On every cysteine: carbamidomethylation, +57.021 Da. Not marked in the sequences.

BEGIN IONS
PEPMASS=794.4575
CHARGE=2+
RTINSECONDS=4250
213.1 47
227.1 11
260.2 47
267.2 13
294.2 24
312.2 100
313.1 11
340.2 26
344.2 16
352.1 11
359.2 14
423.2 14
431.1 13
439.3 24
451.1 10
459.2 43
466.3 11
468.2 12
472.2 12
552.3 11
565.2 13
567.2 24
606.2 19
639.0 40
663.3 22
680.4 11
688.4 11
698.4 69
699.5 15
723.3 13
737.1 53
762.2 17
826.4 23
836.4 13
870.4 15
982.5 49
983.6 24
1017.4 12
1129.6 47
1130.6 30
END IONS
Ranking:
1. DPVFFGVKPELVLK (confidence 90%)
Calculated mass: 1586.9072 Da
Precursor error: -4.3 ppm
Share of listed intensity explained: 75%
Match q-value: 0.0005
Source protein: Urease subunit alpha (ureC, P77837)
Residues: 438-451
Observed mass: 1586.900 Da
Fragment assignments: 213.1 b2 | 260.2 y2 | 294.2 b3-H2O | 312.2 b3 | 359.2 y3 | 431.1 a4 | 459.2 b4 | 472.2 y4 | 565.2 y10²⁺ | 606.2 b5 | 639.0 y11²⁺ | 663.3 b6 | 680.4 y6-H2O | 688.4 y12²⁺ | 698.4 y6 | 699.5 y6 13C | 737.1 y13²⁺ | 762.2 b7 | 826.4 y7 | 982.5 y9 | 983.6 y9 13C | 1129.6 y10 | 1130.6 y10 13C

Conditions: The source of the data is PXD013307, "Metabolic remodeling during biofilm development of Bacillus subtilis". The sample comes from Bacillus subtilis subsp. subtilis NCIB 3610 = ATCC 6051 = DSM 10. Sample conditions: strain: NCIB 3610; material: pellicle biofilm cells; time: 32 h. The proteins had been digested by trypsin. These are HCD spectra. MS2 resolution: low (0.5 m/z tolerance).